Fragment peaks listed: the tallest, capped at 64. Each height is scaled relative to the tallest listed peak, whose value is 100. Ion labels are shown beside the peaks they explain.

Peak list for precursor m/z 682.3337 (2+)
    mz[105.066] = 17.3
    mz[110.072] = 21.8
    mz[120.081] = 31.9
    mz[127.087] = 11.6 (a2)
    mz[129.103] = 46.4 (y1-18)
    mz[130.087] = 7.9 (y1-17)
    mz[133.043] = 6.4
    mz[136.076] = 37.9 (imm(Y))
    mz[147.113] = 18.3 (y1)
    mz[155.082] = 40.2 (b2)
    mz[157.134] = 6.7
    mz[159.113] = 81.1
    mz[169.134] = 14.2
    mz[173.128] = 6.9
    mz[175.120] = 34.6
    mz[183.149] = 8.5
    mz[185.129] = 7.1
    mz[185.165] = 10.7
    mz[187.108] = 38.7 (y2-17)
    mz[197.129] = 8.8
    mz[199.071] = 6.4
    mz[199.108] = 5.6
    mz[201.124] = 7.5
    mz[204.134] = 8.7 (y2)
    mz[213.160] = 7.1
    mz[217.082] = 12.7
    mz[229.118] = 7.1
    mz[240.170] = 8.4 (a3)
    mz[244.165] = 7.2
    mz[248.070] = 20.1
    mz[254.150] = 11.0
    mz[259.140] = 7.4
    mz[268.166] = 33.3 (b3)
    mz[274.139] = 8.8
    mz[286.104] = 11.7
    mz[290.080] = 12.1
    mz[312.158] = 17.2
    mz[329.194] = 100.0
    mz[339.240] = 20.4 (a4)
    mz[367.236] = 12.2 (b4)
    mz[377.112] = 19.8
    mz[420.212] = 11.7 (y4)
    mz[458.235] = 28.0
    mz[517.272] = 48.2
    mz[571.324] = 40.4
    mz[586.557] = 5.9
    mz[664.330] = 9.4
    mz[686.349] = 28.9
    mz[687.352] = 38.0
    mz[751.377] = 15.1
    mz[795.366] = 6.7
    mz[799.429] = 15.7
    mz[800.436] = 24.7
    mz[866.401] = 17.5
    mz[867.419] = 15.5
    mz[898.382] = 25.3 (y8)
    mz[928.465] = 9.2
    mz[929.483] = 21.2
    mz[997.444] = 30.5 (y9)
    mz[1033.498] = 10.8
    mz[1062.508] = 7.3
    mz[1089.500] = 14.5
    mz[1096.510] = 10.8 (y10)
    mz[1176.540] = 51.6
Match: GPLVVYS(+27.99)AETDGK
Certainty: likely
Neutral mass: 1362.653 Da

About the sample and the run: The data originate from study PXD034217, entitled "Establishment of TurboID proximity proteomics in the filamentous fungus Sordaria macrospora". Biological source: Sordaria macrospora. Sample details: material: mycelium; medium: Sordaria Westergaard's medium with 50 nM biotin and 40 mg/L arginine; time: 4 days growth; treatment: biotin boost 10 µM, 30 min; extract: biotin affinity purification (Strep-Tactin). The peptides result from digestion with trypsin. Acquired on Q Exactive HF. Peaks come from MaxQuant's processed lists, in which most multiply charged fragments are given as 1+.